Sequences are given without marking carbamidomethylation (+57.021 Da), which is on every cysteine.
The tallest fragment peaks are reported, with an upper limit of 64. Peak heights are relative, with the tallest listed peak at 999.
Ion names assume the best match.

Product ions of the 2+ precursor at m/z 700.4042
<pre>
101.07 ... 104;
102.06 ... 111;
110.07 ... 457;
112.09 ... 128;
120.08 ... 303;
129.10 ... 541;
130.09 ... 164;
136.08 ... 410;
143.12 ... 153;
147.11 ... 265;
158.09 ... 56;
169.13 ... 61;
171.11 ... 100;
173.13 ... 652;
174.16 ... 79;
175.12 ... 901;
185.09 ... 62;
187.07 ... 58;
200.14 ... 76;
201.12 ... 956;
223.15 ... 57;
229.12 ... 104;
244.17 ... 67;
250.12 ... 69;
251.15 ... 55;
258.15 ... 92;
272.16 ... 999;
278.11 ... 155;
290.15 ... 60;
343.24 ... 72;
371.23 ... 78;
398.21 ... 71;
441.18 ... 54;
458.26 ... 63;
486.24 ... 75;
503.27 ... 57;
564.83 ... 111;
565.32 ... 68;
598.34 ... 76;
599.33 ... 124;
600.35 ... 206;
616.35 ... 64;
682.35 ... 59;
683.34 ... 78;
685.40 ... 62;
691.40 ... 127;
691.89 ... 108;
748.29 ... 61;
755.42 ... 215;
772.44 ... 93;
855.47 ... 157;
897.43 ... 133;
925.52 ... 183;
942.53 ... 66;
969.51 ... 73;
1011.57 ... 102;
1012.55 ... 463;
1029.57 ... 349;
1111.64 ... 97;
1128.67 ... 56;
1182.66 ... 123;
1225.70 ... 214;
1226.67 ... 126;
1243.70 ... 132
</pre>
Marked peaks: Imm-R-NH3 = 112.09 | AV-CO internal = 143.12 | y1-NH3 = 158.09 | AV internal = 171.11 | a2 = 173.13 | y1 = 175.12 | b2 = 201.12 | AVS internal = 258.15 | b3 = 272.16 | y2 = 290.15 | a4 = 343.24 | b4 = 371.23 | b5 = 458.26 | y4-NH3 = 486.24 | y4 = 503.27 | y11++ = 564.83 | y5-H2O = 598.34 | y5-NH3 = 599.33 | y12++ = 600.35 | y5 = 616.35 | b8 = 685.40 | precursor-H2O++ = 691.40 | precursor-NH3++ = 691.89 | y7-NH3 = 755.42 | y7 = 772.44 | y9-NH3 = 925.52 | y9 = 942.53 | y10-H2O = 1011.57 | y10-NH3 = 1012.55 | y10 = 1029.57 | y11-NH3 = 1111.64 | y12-NH3 = 1182.66 | b13 = 1225.70
Proposed peptide: SLAVSGLGVIGRDR
Certainty: 99%
PTMs: none; Formula: C59H106N20O19; Calculated mass: 1398.7943 Da; Matched intensity: 63%; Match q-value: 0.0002; Observed mass: 1398.794 Da

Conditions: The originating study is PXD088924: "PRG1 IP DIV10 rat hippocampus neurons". Sampled organism(s): Rattus norvegicus. Recorded for this sample: material: primary hippocampal neurons, immunoprecipitate; time: 10 days in vitro. Enzymatic digestion was performed using trypsin. The data come from Q Exactive HF-X. Fragment peaks have been charge-reduced to 1+ wherever their charge could be determined.